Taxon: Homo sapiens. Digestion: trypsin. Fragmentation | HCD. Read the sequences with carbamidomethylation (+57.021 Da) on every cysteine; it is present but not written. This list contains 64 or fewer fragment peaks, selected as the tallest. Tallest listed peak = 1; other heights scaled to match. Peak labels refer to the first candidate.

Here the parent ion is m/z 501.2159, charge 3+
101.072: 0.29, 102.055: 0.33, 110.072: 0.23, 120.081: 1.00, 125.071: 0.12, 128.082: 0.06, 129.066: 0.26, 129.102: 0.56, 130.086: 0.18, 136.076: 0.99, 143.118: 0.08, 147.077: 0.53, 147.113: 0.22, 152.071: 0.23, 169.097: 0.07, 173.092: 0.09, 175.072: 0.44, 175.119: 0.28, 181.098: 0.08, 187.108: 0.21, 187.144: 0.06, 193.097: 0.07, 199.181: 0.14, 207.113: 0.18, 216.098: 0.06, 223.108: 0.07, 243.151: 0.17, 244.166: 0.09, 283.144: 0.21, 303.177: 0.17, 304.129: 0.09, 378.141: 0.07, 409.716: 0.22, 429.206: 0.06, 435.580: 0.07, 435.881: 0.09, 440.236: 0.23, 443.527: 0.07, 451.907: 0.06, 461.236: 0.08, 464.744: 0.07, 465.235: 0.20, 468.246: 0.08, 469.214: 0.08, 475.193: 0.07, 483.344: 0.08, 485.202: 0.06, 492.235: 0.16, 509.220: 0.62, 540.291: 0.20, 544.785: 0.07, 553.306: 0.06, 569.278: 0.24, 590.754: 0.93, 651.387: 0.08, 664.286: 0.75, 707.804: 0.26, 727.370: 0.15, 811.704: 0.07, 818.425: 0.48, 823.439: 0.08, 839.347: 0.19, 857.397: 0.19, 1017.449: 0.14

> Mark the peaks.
[(175.119, "y1"), (303.177, "y2"), (440.236, "y3"), (569.278, "y4"), (857.397, "y6"), (429.206, "y6++"), (509.220, "y7++"), (590.754, "y8++"), (664.286, "y9++"), (707.804, "y10++"), (175.072, "b2"), (485.202, "b4"), (304.129, "b3-H2O"), (147.077, "a2"), (101.072, "immonium Q"), (102.055, "immonium E"), (110.072, "immonium H"), (120.081, "immonium F"), (136.076, "immonium Y")]

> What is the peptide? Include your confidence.
* SSFYCCKEHQR, 99%